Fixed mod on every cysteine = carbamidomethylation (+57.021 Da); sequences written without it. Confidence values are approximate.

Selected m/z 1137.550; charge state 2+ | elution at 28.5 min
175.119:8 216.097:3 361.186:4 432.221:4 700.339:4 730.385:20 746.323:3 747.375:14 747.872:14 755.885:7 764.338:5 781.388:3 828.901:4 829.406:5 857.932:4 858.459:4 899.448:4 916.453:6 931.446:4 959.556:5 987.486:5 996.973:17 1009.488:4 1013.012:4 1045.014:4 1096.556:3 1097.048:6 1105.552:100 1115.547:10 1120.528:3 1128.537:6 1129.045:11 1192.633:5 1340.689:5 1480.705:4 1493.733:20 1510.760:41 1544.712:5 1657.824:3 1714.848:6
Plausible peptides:
1. GQAGVM[Oxidation]GFP[Oxidation]GPKGAAGEP[Oxidation]GKAGER (prob. 75%)
2. other (prob. 25%)
Neutral mass: 2273.085 Da
Explained peaks: 175.119 [y1]; 361.186 [y3]; 432.221 [y4]; 730.385 [y7]; 916.453 [y9]; 987.486 [y10]; 1115.547 [y12]; 1340.689 [y14]; 1510.760 [y16]; 755.885 [y16^2]; 1657.824 [y17]; 829.406 [y17^2]; 1714.848 [y18]; 857.932 [y18^2]; 931.446 [y19^2]; 1009.488 [y21^2]; 1045.014 [y22^2]; 764.338 [b8]; 1544.712 [b17]; 1493.733 [y16-NH3]; 747.375 [y16-NH3^2]; 899.448 [y19-CH4SO^2]; 1013.012 [y22-CH4SO^2]; 700.339 [b8-CH4SO]; 746.323 [b8-H2O]; 1105.552 [precursor-CH4SO^2]; 1128.537 [precursor-H2O^2]; 1129.045 [precursor-NH3^2]; 747.872 [y16-NH3^2 iso1]

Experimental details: Organism(s): Homo sapiens. Sample conditions: material: healthy skin; clinical group: healthy volunteer. Digested with trypsin. The mass spectrometer used was Q Exactive, with HCD as the fragmentation method.